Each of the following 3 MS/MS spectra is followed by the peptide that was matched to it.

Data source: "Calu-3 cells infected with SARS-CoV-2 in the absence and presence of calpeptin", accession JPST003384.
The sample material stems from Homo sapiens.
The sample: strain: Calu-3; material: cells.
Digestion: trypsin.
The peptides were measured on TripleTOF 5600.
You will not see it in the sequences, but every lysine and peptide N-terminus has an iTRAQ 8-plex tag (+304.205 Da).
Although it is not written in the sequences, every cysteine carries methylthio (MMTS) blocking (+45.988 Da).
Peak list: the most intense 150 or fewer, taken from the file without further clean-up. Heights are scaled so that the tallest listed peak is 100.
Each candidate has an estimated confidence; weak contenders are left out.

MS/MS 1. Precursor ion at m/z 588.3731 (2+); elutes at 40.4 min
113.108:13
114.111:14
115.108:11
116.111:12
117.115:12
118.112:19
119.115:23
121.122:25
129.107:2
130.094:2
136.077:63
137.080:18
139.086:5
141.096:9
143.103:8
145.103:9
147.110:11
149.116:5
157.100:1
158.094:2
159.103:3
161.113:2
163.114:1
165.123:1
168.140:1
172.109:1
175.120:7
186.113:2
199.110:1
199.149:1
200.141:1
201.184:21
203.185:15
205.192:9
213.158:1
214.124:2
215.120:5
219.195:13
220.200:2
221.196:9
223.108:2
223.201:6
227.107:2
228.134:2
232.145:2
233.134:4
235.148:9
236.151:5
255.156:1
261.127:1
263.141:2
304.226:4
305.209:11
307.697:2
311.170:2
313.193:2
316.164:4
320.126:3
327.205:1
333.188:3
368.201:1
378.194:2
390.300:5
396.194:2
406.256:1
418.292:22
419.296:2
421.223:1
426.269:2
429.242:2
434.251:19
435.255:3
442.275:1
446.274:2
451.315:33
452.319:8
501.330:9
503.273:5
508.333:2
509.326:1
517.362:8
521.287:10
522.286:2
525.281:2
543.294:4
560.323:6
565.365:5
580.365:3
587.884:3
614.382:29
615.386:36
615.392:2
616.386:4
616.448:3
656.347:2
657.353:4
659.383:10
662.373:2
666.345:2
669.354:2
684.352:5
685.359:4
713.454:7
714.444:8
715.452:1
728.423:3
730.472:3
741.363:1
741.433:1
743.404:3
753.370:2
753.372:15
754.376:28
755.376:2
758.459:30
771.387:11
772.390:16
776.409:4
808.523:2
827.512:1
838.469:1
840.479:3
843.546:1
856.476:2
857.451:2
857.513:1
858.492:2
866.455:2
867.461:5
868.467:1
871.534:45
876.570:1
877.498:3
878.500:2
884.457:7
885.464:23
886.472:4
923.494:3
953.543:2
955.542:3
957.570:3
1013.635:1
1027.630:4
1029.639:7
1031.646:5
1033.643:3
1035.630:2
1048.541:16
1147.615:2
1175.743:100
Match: IVVNLTGR
P(correct): 0.90
Peak identities:
175.120: y1
232.145: y2
333.188: y3
446.274: y4
560.323: y5
659.383: y6
758.459: y7
418.292: b1
517.362: b2
730.472: b4
158.094: y1-17
316.164: y3-17
429.242: y4-17
543.294: y5-17
741.433: y7-17
713.454: b4-17
390.300: a1
1175.743: prec
113.108: reporter
114.111: reporter
115.108: reporter
116.111: reporter
117.115: reporter
118.112: reporter
119.115: reporter
121.122: reporter
419.296: b1+i

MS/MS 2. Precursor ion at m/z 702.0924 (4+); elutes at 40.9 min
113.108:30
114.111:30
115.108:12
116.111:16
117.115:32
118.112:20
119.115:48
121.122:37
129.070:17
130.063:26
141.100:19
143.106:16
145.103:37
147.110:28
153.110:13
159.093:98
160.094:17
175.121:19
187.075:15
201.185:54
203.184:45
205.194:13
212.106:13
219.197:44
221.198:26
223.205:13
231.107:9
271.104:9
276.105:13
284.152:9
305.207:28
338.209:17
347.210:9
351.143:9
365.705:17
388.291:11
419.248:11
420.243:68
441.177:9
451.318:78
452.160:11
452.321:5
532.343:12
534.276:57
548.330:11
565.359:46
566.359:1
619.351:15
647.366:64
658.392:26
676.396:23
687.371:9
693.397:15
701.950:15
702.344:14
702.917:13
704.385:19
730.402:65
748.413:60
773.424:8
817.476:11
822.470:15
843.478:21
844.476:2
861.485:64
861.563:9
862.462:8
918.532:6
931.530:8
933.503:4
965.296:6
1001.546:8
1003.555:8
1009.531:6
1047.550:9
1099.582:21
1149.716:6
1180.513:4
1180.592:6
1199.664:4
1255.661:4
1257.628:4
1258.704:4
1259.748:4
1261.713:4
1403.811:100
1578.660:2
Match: DNLTLWTSDM[Oxidation]QGDGEEQNK
P(correct): 0.95
Peak identities:
451.318: y1
565.359: y2
347.210: y3(2+)
822.470: y4
1180.592: y8
420.243: b1
534.276: b2
647.366: b3
748.413: b4
861.485: b5
548.330: y2-17
676.396: y3-17
933.503: y5-18
730.402: b4-18
843.478: b5-18
159.093: imm W
113.108: reporter
114.111: reporter
115.108: reporter
116.111: reporter
117.115: reporter
118.112: reporter
119.115: reporter
121.122: reporter
160.094: imm W+i
452.321: y1+i
566.359: y2+i
844.476: b5-18+i

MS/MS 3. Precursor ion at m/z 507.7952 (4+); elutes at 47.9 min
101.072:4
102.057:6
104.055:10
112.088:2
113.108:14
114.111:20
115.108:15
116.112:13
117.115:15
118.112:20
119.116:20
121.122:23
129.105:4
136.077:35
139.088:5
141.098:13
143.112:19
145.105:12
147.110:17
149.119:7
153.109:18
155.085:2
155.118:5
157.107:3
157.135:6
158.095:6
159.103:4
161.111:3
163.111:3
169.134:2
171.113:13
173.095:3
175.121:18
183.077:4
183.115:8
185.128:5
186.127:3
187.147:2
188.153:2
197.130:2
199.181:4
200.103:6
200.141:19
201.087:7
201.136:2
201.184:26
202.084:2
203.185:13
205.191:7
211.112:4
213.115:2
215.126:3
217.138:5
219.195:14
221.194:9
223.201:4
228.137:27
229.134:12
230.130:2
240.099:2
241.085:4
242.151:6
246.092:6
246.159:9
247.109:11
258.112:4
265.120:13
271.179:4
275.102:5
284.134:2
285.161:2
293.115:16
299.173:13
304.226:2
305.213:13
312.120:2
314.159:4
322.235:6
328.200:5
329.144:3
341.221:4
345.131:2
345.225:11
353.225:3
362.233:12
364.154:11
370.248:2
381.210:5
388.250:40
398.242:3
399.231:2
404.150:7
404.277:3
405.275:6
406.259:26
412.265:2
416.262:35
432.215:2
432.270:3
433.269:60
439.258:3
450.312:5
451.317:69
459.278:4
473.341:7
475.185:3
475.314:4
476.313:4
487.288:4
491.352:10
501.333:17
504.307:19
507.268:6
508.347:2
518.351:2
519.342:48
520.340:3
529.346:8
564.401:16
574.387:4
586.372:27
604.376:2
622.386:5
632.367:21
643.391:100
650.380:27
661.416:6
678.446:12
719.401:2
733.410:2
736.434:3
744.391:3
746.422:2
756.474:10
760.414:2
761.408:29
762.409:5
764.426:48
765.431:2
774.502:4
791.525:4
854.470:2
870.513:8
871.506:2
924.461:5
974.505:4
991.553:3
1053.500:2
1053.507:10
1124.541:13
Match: QAQEYEALLNIK
P(correct): 0.99
Peak identities:
451.317: y1
564.401: y2
678.446: y3
791.525: y4
433.269: b1
504.307: b2
632.367: b3
761.408: b4
924.461: b5
1053.507: b6
1124.541: b7
661.416: y3-17
774.502: y4-17
487.288: b2-17
744.391: b4-17
405.275: a1
476.313: a2
604.376: a3
733.410: a4
329.144: int. AQE
101.072: imm Q
136.077: imm Y
305.213: tag ion
113.108: reporter
114.111: reporter
115.108: reporter
116.112: reporter
117.115: reporter
118.112: reporter
119.116: reporter
121.122: reporter
762.409: b4+i